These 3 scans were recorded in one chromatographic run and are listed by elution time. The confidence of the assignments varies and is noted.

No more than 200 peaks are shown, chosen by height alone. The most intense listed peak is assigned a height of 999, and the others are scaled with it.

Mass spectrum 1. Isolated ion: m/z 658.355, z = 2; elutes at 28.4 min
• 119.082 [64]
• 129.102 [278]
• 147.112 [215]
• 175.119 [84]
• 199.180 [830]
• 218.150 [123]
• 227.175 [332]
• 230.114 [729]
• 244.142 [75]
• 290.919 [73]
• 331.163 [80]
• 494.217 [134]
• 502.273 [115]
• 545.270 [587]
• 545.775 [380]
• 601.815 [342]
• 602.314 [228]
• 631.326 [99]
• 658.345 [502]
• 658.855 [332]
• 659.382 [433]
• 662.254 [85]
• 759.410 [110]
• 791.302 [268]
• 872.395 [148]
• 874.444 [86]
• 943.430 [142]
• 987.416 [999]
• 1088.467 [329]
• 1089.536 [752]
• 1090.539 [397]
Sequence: ILSQDKEHFAK (confident)
Formula: C59H94N16O18 | Monoisotopic mass: 1314.6932 Da | Matched intensity: 52%
Explained peaks: a2 = 199.18, y9 = 1089.54, y9++ = 545.27, y9 M+1 = 1090.54, y9++ M+1 = 545.78, y10++ = 601.82, b2 = 227.18, y1-H2O = 129.10, y10++ M+1 = 602.31, y1 = 147.11, y2 = 218.15, y4 = 502.27, y6 = 759.41, y5 = 631.33, y7 = 874.44

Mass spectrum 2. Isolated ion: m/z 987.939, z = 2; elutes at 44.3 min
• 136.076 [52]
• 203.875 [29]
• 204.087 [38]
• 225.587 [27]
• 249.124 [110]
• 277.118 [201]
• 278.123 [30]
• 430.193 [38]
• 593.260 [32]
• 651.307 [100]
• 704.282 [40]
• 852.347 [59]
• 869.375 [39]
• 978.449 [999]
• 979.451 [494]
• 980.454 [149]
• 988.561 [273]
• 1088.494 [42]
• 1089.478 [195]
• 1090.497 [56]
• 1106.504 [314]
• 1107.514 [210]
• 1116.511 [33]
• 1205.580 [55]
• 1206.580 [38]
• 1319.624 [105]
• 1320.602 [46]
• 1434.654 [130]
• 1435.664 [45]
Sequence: FEYTDNVQPTETSSGGSR (fairly confident)
Formula: C82H123N23O34 | Monoisotopic mass: 1973.8603 Da | Matched intensity: 86%
Explained peaks: y10 = 978.45, y10 M+1 = 979.45, y11 = 1106.50, y11 M+1 = 1107.51, b2 = 277.12, y11-NH3 = 1089.48, y10 M+2 = 980.45, y14 = 1434.65, a2 = 249.12, y13 = 1319.62, y7 = 651.31, b7-NH3 = 852.35, y12 = 1205.58, Imm-Y = 136.08, y14 M+1 = 1435.66, y11-H2O = 1088.49, b7 = 869.38, y12 M+1 = 1206.58, int. TDNV = 430.19, b2 M+1 = 278.12

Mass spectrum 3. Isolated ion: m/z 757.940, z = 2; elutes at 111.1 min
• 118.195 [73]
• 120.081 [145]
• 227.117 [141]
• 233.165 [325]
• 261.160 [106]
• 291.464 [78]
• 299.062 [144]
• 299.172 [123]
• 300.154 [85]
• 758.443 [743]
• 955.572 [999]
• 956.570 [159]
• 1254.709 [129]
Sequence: FIGEIPWTLGLIR (tentative)
Explained peaks: y8 = 955.57, a2 = 233.17, y8 M+1 = 956.57, Imm-F = 120.08, y11 = 1254.71, b2 = 261.16, int. IGE = 300.15

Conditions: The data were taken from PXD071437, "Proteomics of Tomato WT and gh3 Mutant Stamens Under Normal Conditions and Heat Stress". The sample analysed here came from Solanum lycopersicum. The peptides come from proteins digested with trypsin. Instrument used: Q Exactive.